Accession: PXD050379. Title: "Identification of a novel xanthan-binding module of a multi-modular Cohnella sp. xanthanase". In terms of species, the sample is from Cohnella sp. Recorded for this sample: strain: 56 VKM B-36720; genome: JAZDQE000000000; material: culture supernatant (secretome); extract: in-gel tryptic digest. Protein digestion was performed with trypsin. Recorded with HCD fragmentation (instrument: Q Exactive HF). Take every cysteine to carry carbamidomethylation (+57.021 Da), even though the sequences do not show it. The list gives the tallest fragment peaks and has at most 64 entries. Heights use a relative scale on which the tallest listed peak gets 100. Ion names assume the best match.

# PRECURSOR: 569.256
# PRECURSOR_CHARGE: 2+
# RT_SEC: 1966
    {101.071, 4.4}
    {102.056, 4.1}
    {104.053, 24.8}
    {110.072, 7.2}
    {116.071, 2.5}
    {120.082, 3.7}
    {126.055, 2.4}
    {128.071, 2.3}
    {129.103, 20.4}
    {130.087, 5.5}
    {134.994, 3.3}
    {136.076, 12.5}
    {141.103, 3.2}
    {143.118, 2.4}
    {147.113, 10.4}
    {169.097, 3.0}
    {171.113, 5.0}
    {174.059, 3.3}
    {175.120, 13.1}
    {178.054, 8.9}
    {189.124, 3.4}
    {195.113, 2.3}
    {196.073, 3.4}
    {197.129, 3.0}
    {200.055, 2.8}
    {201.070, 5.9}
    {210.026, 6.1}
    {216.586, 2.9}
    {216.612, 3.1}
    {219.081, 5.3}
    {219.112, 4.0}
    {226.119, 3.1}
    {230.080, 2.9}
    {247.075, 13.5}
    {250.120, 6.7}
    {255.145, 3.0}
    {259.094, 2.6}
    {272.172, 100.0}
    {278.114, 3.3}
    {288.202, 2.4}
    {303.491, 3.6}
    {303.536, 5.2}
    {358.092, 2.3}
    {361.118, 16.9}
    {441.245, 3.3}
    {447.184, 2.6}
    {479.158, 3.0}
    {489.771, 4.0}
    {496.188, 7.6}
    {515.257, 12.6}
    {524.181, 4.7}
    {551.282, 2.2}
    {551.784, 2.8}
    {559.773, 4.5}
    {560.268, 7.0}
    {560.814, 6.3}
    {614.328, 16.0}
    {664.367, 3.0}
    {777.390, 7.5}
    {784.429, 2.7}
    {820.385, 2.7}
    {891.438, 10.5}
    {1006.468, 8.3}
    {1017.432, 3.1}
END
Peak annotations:
175.120 → y1
272.172 → y2
515.257 → y4
614.328 → y5
777.390 → y6
891.438 → y7
1006.468 → y8
247.075 → b2
361.118 → b3
524.181 → b4
255.145 → y2-NH3
219.081 → a2
496.188 → a4
230.080 → internal-DN
250.120 → internal-NY-CO
278.114 → internal-NY
101.071 → imm(Q)
104.053 → imm(M)
136.076 → imm(Y)
ID: MDNYVQDPR (prob. 99%)
Modified residues: none
Elemental formula: C47H72N14O17S
Backbone bonds with an ion: 7 of 8
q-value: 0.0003
From protein: YqzM family protein (KB449_05155, A0ABT6TER7)
Location: 1-9
Order not shown by the fragments: Q6-D7